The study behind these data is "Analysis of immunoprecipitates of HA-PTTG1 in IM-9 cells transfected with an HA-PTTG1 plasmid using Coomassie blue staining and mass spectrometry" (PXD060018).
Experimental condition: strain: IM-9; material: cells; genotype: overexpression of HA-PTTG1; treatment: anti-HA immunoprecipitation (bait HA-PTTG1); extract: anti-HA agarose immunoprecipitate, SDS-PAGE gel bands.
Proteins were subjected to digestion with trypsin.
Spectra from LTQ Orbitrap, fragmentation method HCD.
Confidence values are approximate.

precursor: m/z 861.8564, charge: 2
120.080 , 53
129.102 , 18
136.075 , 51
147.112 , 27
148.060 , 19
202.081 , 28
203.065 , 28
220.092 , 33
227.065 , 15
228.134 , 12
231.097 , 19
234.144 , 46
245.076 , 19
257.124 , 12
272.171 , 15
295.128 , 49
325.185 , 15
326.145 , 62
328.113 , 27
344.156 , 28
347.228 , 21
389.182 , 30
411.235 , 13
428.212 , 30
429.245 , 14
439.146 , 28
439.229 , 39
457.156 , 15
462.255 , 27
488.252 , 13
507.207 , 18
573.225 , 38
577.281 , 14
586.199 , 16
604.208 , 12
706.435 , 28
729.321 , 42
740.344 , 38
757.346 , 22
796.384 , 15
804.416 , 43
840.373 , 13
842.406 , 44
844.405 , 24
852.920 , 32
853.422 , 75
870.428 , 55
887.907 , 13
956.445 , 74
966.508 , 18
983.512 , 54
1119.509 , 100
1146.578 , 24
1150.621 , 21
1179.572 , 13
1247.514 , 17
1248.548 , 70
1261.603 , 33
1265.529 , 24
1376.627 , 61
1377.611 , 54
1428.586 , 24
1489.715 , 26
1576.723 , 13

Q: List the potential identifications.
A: EDTEEYNLRDYFE
Confidence in the match: almost certain, 99%
Next best: nothing close

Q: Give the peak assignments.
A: {"y1": 148.06, "y2": 295.13, "y4": 573.23, "y5": 729.32, "y6": 842.41, "y7": 956.45, "y8": 1119.51, "y9": 1248.55, "b2": 245.08, "b5": 604.21, "b10": 1265.53, "b11": 1428.59, "b2-H2O": 227.07, "b3-H2O": 328.11, "b4-H2O": 457.16, "b5-H2O": 586.20, "b10-H2O": 1247.51, "Imm-F": 120.08, "Imm-Y": 136.08}

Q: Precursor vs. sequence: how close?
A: The calculated m/z equals 861.8601; accordingly, the error equals -4.3 ppm.

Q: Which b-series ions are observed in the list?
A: b2, b5, b10 and b11.

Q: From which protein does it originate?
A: Heterogeneous nuclear ribonucleoprotein A3 (HNRNPA3, P51991), residues 135 to 147.